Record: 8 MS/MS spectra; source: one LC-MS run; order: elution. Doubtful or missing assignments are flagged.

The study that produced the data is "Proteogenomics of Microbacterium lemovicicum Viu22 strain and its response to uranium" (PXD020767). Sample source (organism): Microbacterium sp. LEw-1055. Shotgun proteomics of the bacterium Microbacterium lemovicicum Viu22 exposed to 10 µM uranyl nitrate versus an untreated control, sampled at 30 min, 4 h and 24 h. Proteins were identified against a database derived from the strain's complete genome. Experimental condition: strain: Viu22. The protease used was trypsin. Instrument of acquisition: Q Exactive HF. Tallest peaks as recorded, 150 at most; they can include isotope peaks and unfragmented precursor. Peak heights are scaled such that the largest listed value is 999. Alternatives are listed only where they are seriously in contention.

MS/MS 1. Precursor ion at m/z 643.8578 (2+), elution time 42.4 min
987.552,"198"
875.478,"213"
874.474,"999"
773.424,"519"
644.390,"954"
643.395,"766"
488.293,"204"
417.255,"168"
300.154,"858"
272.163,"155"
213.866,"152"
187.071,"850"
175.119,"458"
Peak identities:
y1 +R: 175.119
y4 +GGK: 417.255
y5 +A: 488.293
y8 +EGV: 773.424
y9 +T: 874.474
y10 +L: 987.552
b2 +DA: 187.071
b3 +L: 300.154
a3: 272.163
y9 M+1: 875.478
Sequences that fit:
* DALLTEGVAGGKR, probability 0.99
Calculated mass: 1285.6990 Da

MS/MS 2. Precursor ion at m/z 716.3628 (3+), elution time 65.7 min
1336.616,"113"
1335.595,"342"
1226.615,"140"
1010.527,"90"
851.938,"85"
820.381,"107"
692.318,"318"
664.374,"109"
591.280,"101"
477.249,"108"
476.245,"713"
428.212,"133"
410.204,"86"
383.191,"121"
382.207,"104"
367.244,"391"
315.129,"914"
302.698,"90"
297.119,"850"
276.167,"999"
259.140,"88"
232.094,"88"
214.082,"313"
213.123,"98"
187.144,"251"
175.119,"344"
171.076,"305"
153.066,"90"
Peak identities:
y1 +R: 175.119
y2 +T: 276.167
y4 +AE: 476.245
y5 +D: 591.280
y6 +T: 692.318
y7 +Q: 820.381
y12: 1335.595
b3 +SGS: 232.094
y2-NH3: 259.140
b3-H2O: 214.082
b4-H2O: 315.129
b5-H2O: 428.212
PLR internal: 367.244
PLRPAE internal: 664.374
y4 M+1: 477.249
Sequences that fit:
* SGSTIPLRPAEAFQTDAETR, probability 0.90
Calculated mass: 2146.0655 Da

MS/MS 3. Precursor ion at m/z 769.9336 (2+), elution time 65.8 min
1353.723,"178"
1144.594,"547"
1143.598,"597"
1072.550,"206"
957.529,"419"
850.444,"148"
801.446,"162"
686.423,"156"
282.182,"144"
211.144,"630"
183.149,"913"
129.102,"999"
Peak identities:
y6: 686.423
y7 +D: 801.446
y9 +GV: 957.529
y10 +D: 1072.550
y11 +A: 1143.598
y13 +PL: 1353.723
PLA internal: 282.182
y11 M+1: 1144.594
Sequences that fit:
* GKPLADGVDLEVVAR, probability 0.90
Calculated mass: 1537.8464 Da

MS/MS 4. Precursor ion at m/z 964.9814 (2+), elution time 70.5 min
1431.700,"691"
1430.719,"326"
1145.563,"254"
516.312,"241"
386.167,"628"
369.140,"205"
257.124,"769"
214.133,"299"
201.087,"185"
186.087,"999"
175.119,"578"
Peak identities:
y1 +R: 175.119
y4 +LID: 516.312
y13: 1430.719
b2 +AN: 186.087
b3 +A: 257.124
b4 +E: 386.167
b4-NH3: 369.140
AE internal: 201.087
Sequences that fit:
* ANAEIGDLDAEKADLIDR, probability 0.90
Calculated mass: 1927.9487 Da

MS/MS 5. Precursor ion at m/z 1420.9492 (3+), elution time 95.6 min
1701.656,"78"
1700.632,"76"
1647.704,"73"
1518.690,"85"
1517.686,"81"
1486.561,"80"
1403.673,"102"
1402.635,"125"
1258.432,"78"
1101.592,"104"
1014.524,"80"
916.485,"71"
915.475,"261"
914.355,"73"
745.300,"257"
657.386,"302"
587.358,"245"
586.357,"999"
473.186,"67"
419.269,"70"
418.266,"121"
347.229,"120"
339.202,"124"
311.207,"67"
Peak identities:
y3 +VTK: 347.229
y4 +A: 418.266
y6 +PA: 586.357
y7 +A: 657.386
y9 +EE: 915.475
y11 +SV: 1101.592
y15: 1517.686
b7: 745.300
b14: 1486.561
PAAV internal: 339.202
DVEE internal: 473.186
y4 M+1: 419.269
y6 M+1: 587.358
y9 M+1: 916.485
y15 M+1: 1518.690
Sequences that fit:
* AKADDDEPGEDDEVDVEELDVTDLEDGDESVEEAPAAVTK, probability 0.60
* anything else, probability 0.40

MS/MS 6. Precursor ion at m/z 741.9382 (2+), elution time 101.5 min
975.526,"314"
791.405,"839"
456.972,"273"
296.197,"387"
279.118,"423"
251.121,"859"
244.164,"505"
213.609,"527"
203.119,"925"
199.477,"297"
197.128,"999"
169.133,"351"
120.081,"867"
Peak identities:
y7: 791.405
y9 +AI: 975.526
b2 +VP: 197.128
b3 +V: 296.197
a2: 169.133
Sequences that fit:
* VPVVLAIPYDVAAR, probability 0.90
Calculated mass: 1481.8606 Da

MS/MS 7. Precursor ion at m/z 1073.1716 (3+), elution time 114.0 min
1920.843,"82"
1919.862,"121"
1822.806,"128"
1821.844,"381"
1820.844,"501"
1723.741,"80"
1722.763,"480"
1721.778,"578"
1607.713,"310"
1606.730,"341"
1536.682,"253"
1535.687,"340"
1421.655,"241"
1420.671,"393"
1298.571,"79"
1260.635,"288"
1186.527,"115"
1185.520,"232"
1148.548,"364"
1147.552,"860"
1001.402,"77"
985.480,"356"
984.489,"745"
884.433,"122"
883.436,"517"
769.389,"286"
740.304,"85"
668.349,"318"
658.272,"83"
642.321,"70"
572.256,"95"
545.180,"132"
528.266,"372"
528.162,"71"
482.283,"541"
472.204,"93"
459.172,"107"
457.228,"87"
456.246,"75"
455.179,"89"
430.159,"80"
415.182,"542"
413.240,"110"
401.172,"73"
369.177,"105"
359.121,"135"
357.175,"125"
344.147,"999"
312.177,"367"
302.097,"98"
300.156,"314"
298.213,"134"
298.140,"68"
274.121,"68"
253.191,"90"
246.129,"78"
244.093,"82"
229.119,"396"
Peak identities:
y2 +HR: 312.177
y4 +GL: 482.283
y6 +GE: 668.349
y7 +T: 769.389
y8 +N: 883.436
y9 +T: 984.489
y10 +Y: 1147.552
y11 +L: 1260.635
y12 +C[Carbamidomethyl]: 1420.671
y13 +D: 1535.687
y14 +A: 1606.730
y15 +D: 1721.778
y16 +V: 1820.844
y17 +V: 1919.862
b3 +IAL: 298.213
b4 +D: 413.240
b5 +D: 528.266
b11: 1185.520
LD internal: 229.119
NE internal: 244.093
C[Carbamidomethyl]L-CO internal: 246.129
C[Carbamidomethyl]L internal: 274.121
ALD internal: 300.156
DAD internal: 302.097
LDD internal: 344.147
NEL internal: 357.175
DNE internal: 359.121
ALDD internal: 415.182
ADNE internal: 430.159
NELV internal: 456.246
LDDL internal: 457.228
DDLD internal: 459.172
DNEL internal: 472.204
y8 M+1: 884.433
y10 M+1: 1148.548
b11 M+1: 1186.527
y13 M+1: 1536.682
y16 M+1: 1821.844
Sequences that fit:
* IALDDLDADNELVVDADC[Carbamidomethyl]LYTNTGEGLHR, probability 0.99
Calculated mass: 3216.4881 Da

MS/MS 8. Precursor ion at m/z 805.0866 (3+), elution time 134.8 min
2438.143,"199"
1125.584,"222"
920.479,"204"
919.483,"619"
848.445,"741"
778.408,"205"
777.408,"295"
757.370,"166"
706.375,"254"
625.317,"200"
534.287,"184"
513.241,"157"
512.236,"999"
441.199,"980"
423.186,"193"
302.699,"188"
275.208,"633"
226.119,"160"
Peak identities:
y2 +KK: 275.208
y5 +SGD: 534.287
y7 +TA: 706.375
y8 +A: 777.408
y9 +A: 848.445
y10 +A: 919.483
b4: 441.199
b5 +A: 512.236
b6 +I: 625.317
b4-H2O: 423.186
b5 M+1: 513.241
y8 M+1: 778.408
y10 M+1: 920.479
Sequences that fit:
* [Gln->pyro-Glu]-QLTDAIEKLEQELAAATASGDKK, probability 0.90
Calculated mass: 2412.2384 Da